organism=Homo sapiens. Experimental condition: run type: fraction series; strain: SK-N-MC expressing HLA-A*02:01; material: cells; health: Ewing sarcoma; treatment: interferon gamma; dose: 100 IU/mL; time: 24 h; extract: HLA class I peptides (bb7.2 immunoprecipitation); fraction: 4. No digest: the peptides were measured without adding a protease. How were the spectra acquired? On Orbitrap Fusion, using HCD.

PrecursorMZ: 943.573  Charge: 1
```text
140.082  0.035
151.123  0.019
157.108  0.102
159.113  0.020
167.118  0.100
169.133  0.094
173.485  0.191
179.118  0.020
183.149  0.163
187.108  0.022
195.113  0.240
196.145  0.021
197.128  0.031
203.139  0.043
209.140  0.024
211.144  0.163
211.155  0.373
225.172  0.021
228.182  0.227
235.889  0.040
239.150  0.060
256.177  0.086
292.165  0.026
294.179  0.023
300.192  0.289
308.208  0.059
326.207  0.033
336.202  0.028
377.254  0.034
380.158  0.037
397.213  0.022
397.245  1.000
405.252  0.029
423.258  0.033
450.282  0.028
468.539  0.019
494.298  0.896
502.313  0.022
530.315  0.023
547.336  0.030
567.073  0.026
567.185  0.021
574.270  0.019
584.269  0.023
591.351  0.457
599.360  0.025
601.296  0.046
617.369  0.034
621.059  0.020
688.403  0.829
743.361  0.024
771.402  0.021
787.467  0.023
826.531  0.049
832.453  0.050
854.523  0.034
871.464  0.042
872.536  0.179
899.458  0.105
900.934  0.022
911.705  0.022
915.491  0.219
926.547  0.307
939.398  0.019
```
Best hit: RVPPPPPIA
Match probability: 99%
Chemical formula: C45H74N12O10 | Calculated monoisotopic mass: 942.5651 Da | Explained intensity: 71% | Backbone bonds with an ion: 8 of 8 | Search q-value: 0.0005 | Precursor neutral mass: 942.566 Da | Stretches of unproven order: none
Labelled peaks:
167.12 PP-CO internal
169.13 VP-CO internal
183.15 PI-CO internal
195.11 PP internal
197.13 VP internal
203.14 y2
211.14 PI internal
228.18 a2
256.18 b2
292.17 PPP internal
294.18 VPP internal
300.19 y3
397.25 y4
405.25 PPPI internal
450.28 b4
494.30 y5
547.34 b5
591.35 y6
599.36 PPPPPI internal
688.40 y7
787.47 y8
826.53 a8
854.52 b8
926.55 parent-NH3